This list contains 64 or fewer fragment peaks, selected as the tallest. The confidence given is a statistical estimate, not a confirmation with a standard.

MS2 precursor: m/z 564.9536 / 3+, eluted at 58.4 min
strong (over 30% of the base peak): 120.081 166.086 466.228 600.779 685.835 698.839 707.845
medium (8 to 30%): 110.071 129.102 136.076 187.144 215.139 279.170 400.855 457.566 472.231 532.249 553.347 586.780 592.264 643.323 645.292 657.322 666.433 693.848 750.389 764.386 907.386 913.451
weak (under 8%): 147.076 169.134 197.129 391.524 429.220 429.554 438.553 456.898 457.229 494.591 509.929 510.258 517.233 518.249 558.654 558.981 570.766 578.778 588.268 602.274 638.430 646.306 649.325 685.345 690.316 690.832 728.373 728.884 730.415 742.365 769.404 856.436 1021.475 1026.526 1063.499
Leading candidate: [Acetyl]-SRGSSAGFDRHITIF 0.99
Chemical formula: C74H113N23O23
Theoretical neutral mass: 1691.8380 Da
Precursor mass error: +0.6 ppm
Intensity explained: 53%
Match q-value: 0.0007
Protein's organism: Homo sapiens
Neutral mass: 1691.839 Da
Annotation:
ion	m/z
H immonium	110.071
F immonium	120.081
y1	166.086
int(IT-CO)	187.144
int(IT-H2O)	197.129
int(IT)	215.139
y2	279.170
b5	517.233
b10++	532.249
b6	588.268
b11-NH3++	592.264
b11++	600.779
b7	645.292
b12++	657.322
b13-H2O++	698.839
b13++	707.845
b14++	764.386
b9	907.386
b10	1063.499

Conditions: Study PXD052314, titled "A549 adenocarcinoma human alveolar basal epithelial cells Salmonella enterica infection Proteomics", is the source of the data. The study covers Escherichia coli and Homo sapiens. A549 cells infected with Salmonella enterica; MAPP proteasome-peptide isolation, proteasome pull-down and whole-cell extract; trypsin digestion for shotgun; label-free LC-MS/MS on Orbitrap Exploris 480. Recorded for this sample: strain: A549; material: cells. Sample preparation did not include digestion with a protease. Acquisition: HCD on Orbitrap Exploris 480.